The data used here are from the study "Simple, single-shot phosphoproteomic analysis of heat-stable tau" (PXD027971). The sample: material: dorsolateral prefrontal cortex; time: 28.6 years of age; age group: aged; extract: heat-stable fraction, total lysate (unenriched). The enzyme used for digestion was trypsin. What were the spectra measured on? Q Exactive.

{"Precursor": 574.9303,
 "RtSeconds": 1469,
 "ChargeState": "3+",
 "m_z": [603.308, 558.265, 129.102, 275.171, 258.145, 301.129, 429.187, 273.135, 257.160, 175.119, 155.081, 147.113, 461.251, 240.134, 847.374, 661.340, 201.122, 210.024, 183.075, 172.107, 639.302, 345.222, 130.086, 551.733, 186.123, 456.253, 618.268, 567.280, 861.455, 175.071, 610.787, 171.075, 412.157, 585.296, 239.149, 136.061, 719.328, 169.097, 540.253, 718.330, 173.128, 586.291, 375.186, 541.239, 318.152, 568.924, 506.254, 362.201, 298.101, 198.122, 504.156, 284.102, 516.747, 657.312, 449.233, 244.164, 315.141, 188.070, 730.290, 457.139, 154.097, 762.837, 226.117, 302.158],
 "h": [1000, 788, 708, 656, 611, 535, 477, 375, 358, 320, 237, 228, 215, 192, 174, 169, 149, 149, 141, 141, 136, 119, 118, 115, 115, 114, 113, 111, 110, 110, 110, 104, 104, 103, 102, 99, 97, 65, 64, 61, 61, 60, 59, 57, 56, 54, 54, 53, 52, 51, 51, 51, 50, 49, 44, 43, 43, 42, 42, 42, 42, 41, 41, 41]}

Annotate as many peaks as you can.
147.11 is y1 | 275.17 is y2 | 362.20 is y3 | 449.23 is y4 | 506.25 is y5 | 603.31 is y6 | 302.16 is y6++ | 718.33 is y7 | 847.37 is y8 | 516.75 is y10++ | 567.28 is y11++ | 610.79 is y12++ | 129.10 is y1-H2O | 130.09 is y1-NH3 | 257.16 is y2-H2O | 258.15 is y2-NH3 | 585.30 is y6-H2O | 558.27 is y11-H2O++ | 183.08 is b2-NH3 | 298.10 is b3-NH3 | 730.29 is b8-H2O | 551.73 is b11-H2O++ | 172.11 is a2 | 568.92 is precursor-H2O+++ | 155.08 is int(PG) | 175.07 is int(SS) | 186.12 is int(GK)

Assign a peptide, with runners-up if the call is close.
QADSTSTGKEDPGSSQK
Confidence: secure

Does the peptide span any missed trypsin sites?
The count is 1, after K9.

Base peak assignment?
The ion y6 accounts for m/z 603.308: the last 6 residues (PGSSQK), charge 1+.

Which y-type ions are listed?
y1, y2, y3, y4, y5, y6, y7, y8, y10, y11 and y12.

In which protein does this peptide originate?
G protein-regulated inducer of neurite outgrowth 1 (GPRIN1, H9FPJ5, Macaca mulatta), residues 160 to 176.